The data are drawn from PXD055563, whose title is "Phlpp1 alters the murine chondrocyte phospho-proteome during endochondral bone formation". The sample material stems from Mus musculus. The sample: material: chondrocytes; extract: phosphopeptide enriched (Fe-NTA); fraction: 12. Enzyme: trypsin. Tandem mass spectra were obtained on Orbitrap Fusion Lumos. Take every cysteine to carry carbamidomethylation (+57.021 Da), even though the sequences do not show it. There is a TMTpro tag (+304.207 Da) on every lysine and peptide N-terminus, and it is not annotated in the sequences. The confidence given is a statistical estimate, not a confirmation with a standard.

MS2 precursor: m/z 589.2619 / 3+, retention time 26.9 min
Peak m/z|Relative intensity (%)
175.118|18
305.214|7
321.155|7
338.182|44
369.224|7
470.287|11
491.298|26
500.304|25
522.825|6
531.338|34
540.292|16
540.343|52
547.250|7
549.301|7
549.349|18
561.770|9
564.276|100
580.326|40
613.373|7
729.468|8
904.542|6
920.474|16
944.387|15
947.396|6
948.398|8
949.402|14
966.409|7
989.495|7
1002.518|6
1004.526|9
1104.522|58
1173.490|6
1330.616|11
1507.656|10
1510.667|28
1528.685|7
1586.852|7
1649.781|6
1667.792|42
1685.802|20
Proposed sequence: QSREDS(ph)DPEYR 0.98
Molecular formula: C63[13C]7H110N19[15N]2O30P
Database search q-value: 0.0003
Protein: WD repeat-containing protein 7 (Wdr7, Q920I9)
Position in protein: 771-781
Precursor neutral mass: 1764.764 Da
Residues the ladder does not order: Q1-D5, S6-D7, P8-E9
Fragment ions: y1 (175.118), intact tag (305.214), y2-NH3 (321.155), y2 (338.182), y4-NH3 (547.250), y4 (564.276), b5 (920.474), b6-H3PO4 (989.495), b7-H3PO4 (1104.522), b9-H3PO4 (1330.616)